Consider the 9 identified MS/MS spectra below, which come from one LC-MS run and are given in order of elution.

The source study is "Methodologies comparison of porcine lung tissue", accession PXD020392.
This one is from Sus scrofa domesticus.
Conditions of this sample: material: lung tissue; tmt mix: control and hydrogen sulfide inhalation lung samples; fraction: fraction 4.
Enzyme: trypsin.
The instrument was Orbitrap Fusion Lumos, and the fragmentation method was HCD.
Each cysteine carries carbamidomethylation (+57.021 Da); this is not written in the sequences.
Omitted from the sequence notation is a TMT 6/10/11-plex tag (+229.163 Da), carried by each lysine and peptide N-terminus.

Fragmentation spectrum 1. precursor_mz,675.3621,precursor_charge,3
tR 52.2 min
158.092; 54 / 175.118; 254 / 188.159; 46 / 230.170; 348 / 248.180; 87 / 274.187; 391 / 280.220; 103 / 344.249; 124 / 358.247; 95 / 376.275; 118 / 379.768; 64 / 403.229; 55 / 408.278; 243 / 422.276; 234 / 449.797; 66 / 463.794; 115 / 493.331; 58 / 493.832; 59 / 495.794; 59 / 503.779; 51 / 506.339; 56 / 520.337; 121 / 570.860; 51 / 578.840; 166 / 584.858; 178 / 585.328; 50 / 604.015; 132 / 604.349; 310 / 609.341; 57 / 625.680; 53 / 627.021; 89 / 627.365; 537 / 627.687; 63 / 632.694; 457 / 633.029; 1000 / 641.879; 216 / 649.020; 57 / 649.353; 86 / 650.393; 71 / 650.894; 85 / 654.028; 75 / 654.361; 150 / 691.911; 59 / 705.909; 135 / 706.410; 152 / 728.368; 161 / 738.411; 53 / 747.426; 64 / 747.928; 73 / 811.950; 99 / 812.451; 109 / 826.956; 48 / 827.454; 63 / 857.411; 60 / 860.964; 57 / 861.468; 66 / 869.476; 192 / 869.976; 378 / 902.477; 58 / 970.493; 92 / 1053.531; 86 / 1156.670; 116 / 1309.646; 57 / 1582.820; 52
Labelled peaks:
175.118 y1 +R
274.187 y2 +V
403.229 y3 +E
358.247 b2^2 +KQ
422.276 b3^2 +Q
495.794 b4^2 +M[+15.9949]
158.092 y1-NH3
728.368 y6-CH4SO
857.411 y7-CH4SO
970.493 y8-CH4SO
654.028 prec-CH4SO^3
230.170 tag ion
654.361 prec-CH4SO^3 13C
Hits: {"KQQM[+15.9949]LENQM[+15.9949]EVR": "good"}
Calculated monoisotopic mass: 2023.0596 Da; Intensity explained: 23%

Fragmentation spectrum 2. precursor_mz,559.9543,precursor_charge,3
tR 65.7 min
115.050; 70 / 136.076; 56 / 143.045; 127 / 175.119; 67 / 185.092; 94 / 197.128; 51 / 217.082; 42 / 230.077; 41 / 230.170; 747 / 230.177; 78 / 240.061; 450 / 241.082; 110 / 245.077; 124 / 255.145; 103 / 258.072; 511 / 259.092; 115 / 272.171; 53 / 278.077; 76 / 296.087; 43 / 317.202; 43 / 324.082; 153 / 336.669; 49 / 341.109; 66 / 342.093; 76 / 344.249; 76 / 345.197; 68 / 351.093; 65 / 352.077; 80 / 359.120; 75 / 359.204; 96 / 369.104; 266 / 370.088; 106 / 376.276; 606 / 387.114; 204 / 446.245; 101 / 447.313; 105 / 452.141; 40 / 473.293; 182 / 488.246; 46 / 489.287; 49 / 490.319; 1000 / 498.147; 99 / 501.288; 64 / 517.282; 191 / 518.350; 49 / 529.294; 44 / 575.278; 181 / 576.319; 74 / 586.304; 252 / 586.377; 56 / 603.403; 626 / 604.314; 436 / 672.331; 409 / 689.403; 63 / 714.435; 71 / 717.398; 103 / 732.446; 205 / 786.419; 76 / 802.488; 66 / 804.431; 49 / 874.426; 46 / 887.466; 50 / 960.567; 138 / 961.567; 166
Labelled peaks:
175.119 y1 +R
272.171 y2 +P
359.204 y3 +S
488.246 y4 +E
575.278 y5 +S
672.331 y6 +P
336.669 y6^2
874.426 y8 +TT
345.197 b1 +D
446.245 b2 +T
517.282 b3 +A
604.314 b4 +S
717.398 b5 +L
804.431 b6 +S
255.145 y2-NH3
586.304 b4-H2O
786.419 b6-H2O
887.466 b7-H2O
317.202 a1
489.287 a3
576.319 a4
689.403 a5
230.170 tag ion
Hits: {"DTASLSTTPSESPR": "firm"}
Calculated monoisotopic mass: 1676.8420 Da; Intensity explained: 33%

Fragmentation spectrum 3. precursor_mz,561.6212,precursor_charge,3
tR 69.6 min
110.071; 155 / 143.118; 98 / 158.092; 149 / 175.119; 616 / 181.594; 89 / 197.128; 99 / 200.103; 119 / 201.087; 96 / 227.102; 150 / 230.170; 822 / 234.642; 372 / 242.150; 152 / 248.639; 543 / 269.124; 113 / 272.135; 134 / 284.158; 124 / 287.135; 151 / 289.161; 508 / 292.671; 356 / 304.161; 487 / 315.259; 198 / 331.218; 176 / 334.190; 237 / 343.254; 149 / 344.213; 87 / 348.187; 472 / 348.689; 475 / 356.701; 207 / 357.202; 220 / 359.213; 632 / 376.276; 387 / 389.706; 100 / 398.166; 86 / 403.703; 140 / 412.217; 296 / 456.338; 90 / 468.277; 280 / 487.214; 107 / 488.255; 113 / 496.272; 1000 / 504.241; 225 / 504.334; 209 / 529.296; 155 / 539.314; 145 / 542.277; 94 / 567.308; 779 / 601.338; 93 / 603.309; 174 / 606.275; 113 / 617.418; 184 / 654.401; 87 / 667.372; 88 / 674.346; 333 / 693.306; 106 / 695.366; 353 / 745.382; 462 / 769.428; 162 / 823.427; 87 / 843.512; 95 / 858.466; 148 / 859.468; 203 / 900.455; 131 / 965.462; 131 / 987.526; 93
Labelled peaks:
376.276 y1 +K
504.334 y2 +Q
617.418 y3 +L
843.512 y5 +PE
344.213 b1 +N
606.275 b3 +M[+15.9949]D
693.306 b4 +S
542.277 b3-CH4SO
230.170 tag ion
Hits: {"NM[+15.9949]DSM[+15.9949]PELQK": "good"}
Calculated monoisotopic mass: 1681.8421 Da; Intensity explained: 14%
Probably co-isolated: EHAQQLAAVAEER/3 at m/z 560.97, with y1 175.119, y2 304.161, b2 496.272, y4 504.241, b3 567.308, y5 603.309, y6 674.346, b4 695.366, y7 745.382, b5 823.427, y8 858.466

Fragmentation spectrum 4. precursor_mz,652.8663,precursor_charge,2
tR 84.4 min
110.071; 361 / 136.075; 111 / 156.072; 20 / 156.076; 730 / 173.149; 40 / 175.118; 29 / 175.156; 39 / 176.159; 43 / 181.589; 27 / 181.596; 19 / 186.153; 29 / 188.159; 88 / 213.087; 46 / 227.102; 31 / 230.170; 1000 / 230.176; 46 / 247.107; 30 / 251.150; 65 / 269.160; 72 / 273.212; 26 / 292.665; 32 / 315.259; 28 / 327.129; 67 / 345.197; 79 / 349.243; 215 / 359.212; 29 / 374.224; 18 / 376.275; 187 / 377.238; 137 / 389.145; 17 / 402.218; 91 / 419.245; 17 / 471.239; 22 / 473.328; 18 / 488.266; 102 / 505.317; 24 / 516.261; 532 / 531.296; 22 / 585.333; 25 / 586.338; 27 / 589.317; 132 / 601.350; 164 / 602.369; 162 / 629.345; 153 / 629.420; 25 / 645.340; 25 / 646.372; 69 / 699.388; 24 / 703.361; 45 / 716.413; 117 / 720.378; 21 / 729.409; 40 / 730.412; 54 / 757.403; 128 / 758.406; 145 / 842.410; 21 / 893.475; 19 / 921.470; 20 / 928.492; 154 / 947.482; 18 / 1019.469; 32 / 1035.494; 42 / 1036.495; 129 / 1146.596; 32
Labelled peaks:
376.275 y1 +K
505.317 y2 +E
602.369 y3 +P
716.413 y4 +N
928.492 y6 +PD
377.238 b1 +F
589.317 b3 +PD
703.361 b4 +N
699.388 y4-NH3
349.243 a1
230.170 tag ion
Hits: {"FPDNPEK": "firm"}
Calculated monoisotopic mass: 1303.7178 Da; Intensity explained: 35%

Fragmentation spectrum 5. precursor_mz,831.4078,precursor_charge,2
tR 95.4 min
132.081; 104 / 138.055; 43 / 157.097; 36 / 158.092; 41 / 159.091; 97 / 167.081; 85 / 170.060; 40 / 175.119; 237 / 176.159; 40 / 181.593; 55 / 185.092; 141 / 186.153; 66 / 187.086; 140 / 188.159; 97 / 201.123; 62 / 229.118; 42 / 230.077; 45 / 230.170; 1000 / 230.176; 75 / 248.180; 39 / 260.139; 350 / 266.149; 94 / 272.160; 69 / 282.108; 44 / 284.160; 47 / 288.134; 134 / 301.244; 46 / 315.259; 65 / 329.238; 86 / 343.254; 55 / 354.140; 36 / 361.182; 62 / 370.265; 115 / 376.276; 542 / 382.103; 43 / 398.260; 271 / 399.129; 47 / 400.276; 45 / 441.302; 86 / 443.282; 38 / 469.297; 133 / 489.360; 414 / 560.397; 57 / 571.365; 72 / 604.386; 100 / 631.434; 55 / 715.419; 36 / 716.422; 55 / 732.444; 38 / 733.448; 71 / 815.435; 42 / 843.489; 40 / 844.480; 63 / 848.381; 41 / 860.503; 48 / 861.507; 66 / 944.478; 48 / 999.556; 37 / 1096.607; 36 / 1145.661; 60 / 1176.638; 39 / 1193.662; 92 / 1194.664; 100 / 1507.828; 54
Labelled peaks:
175.119 y1 +R
361.182 y3 +AD
343.254 b1 +I
571.365 b3 +ID
815.435 b5 +ED
944.478 b6 +E
158.092 y1-NH3
315.259 a1
230.170 tag ion
Hits: {"IIDEDEEVEADR": "good"}
Calculated monoisotopic mass: 1660.7995 Da; Intensity explained: 25%

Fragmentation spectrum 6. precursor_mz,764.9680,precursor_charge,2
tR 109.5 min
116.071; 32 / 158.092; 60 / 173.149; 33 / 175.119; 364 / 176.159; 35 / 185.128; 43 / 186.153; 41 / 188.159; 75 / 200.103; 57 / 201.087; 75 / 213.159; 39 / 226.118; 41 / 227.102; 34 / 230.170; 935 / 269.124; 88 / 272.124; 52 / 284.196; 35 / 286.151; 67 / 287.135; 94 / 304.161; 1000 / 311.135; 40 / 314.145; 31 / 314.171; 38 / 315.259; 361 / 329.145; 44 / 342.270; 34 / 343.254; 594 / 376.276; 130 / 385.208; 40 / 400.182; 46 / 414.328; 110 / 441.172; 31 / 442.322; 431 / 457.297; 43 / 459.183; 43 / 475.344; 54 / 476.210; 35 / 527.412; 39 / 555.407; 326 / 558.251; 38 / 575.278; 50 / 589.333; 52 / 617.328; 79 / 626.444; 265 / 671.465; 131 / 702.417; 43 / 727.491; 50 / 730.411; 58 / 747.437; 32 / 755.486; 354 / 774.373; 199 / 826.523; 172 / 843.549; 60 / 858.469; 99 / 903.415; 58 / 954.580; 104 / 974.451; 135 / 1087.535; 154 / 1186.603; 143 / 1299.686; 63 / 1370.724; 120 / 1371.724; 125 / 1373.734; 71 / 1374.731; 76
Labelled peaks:
376.276 y1 +K
475.344 y2 +V
671.465 y4 +PV
343.254 b1 +I
457.297 b2 +N
617.328 b3 +C
730.411 b4 +L
858.469 b5 +Q
315.259 a1
589.333 a3
702.417 a4
230.170 tag ion
Hits: {"INCLQPVVK": "firm"}
Calculated monoisotopic mass: 1527.9213 Da; Intensity explained: 31%
Probably co-isolated: LVLAEAQVGDER/2 at m/z 764.93, with y1 175.119, y2 304.161, b2 442.322, y4 476.210, b3 555.407, y5 575.278, b4 626.444, b5 755.486, y7 774.373, b6 826.523, y8 903.415, b7 954.580, y9 974.451, y10 1087.535, y11 1186.603

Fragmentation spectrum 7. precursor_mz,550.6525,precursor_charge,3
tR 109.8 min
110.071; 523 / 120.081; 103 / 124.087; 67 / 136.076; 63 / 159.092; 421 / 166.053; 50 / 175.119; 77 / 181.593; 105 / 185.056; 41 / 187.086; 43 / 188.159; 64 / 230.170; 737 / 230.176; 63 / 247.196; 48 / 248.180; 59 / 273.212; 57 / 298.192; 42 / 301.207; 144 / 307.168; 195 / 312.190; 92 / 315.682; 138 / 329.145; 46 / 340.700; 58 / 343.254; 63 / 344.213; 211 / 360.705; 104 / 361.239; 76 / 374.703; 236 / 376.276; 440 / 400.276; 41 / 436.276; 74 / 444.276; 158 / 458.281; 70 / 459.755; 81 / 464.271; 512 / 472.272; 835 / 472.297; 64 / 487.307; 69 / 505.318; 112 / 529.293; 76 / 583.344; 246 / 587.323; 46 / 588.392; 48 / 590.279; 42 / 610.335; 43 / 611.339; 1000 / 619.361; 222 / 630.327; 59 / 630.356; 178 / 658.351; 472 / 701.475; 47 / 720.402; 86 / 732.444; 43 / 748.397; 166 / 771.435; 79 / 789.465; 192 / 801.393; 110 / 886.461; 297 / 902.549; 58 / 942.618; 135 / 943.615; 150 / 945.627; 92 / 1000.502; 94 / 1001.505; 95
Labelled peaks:
376.276 y1 +K
505.318 y2 +E
619.361 y3 +N
732.444 y4 +I
789.465 y5 +G
902.549 y6 +L
301.207 b1 +A
464.271 b2 +Y
611.339 b3 +F
748.397 b4 +H
374.703 b4^2
459.755 b6^2 +LG
487.307 y2-H2O
273.212 a1
436.276 a2
583.344 a3
720.402 a4
110.071 imm. H
120.081 imm. F
136.076 imm. Y
230.170 tag ion
Hits: {"AYFHLGINEK": "firm"}
Calculated monoisotopic mass: 1648.9343 Da; Intensity explained: 49%

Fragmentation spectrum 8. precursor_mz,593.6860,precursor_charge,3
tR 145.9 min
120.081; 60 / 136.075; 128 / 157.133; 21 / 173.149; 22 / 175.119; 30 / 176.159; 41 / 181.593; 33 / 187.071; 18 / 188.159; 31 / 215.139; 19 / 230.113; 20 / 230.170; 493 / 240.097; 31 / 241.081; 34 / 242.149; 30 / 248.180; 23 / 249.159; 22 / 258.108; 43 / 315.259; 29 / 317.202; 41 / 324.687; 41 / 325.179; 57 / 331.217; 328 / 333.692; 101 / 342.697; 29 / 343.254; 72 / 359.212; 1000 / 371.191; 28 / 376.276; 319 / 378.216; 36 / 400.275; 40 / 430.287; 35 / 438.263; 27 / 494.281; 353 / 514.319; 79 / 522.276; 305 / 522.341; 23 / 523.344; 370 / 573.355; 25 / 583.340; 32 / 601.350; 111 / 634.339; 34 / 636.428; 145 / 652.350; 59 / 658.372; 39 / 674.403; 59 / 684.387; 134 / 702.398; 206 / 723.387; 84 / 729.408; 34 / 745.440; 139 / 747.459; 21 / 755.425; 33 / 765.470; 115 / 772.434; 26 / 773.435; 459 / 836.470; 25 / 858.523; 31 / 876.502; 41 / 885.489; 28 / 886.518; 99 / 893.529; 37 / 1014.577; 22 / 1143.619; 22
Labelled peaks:
376.276 y1 +K
523.344 y2 +F
636.428 y3 +L
765.470 y4 +E
400.275 b2 +GL
1014.577 b7
1143.619 b8 +E
747.459 y4-H2O
120.081 imm. F
230.170 tag ion
Hits: {"GLELERSELFK": "good"}
Calculated monoisotopic mass: 1778.0344 Da; Intensity explained: 25%

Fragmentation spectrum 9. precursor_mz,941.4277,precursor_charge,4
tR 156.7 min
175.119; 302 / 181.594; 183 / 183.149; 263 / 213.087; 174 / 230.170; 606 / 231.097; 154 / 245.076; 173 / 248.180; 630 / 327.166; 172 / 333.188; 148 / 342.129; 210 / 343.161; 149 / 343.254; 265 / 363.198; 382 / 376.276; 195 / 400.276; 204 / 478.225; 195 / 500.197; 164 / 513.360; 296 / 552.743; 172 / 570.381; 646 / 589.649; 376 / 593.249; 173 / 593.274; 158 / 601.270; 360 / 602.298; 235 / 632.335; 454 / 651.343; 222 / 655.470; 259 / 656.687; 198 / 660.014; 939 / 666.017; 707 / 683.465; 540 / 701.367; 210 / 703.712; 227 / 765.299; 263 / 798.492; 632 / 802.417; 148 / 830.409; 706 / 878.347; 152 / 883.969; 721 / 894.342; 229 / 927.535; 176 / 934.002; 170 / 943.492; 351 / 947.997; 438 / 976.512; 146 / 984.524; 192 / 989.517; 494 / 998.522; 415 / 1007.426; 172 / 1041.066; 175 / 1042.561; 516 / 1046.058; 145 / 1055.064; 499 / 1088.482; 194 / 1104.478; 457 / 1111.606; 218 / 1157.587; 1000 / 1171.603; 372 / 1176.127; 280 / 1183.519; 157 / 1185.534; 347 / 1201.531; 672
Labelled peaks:
175.119 y1 +R
363.198 y3 +TS
478.225 y4 +D
593.249 y5 +D
765.299 y7 +GD
894.342 y8 +E
1007.426 y9 +L
1104.478 y10 +P
552.743 y10^2
1201.531 y11 +P
601.270 y11^2
343.254 b1 +L
400.276 b2 +G
513.360 b3 +L
570.381 b4 +G
683.465 b5 +I
798.492 b6 +D
927.535 b7 +E
1042.561 b8 +D
1157.587 b9 +D
1183.519 y11-H2O
655.470 a5
500.197 int(PTADD)
230.170 tag ion
Hits: {"LGLGIDEDDPTADDSSAAVTEEMPPLEGDDDTSR": "firm"}
Calculated monoisotopic mass: 3761.6788 Da; Intensity explained: 42%